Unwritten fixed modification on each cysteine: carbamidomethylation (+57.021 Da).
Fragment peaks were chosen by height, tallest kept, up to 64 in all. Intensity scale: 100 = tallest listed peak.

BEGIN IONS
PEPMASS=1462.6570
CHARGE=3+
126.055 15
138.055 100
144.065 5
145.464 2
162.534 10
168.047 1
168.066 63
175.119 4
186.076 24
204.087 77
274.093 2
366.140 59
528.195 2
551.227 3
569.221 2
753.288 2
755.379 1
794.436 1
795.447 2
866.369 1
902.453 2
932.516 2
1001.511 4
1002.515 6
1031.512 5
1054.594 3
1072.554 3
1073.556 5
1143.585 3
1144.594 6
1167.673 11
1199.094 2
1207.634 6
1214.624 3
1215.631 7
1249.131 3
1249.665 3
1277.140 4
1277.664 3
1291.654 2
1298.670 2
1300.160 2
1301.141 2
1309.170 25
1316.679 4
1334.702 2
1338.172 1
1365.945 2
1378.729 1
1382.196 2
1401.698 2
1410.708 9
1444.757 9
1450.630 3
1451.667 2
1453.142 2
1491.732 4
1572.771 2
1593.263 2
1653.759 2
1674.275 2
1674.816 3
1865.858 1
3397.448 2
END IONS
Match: KIESINQQLLPLGN[Glycan:HexNAc5Hex5Fuc1]ISDNM[Oxidation]DR (90%)
Precursor mass error: +0.7 ppm; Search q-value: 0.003; Protein match: Laminin subunit alpha-3 (LAMA3, Q16787); Residues: 2352-2372; Organism: Homo sapiens
Peak labels: 175.119 is y1, 551.227 is y4, 753.288 is y6, 866.369 is y7, 1143.585 is y20^2, 1054.594 is b9, 1167.673 is b10, 932.516 is b17^2, 795.447 is b7-H2O, 138.055 is HexNAc fragment oxonium, 144.065 is HexNAc fragment oxonium, 168.066 is HexNAc-2H2O oxonium, 186.076 is HexNAc-H2O oxonium, 204.087 is HexNAc oxonium, 366.140 is HexHexNAc oxonium, 528.195 is Hex2HexNAc oxonium, 1207.634 is Y0^2, 1309.170 is Y1^2, 1382.196 is Y1+Fuc^2, 1410.708 is Y2^2, 1491.732 is Y3^2, 1572.771 is Y4^2

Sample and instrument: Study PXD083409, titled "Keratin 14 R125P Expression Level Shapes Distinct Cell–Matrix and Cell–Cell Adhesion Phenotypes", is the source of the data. Species: Homo sapiens. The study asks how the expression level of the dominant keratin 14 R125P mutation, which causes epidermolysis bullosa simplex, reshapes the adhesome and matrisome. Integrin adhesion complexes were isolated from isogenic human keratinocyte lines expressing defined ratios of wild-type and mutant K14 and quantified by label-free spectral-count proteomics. Sample details: material: integrin adhesion complexes from keratinocytes; time: 72 h culture; extract: DTBP-crosslinked integrin adhesion complex isolation, in-gel trypsin digestion. Peptides were produced with trypsin as the protease. The mass spectrometer was Q Exactive HF.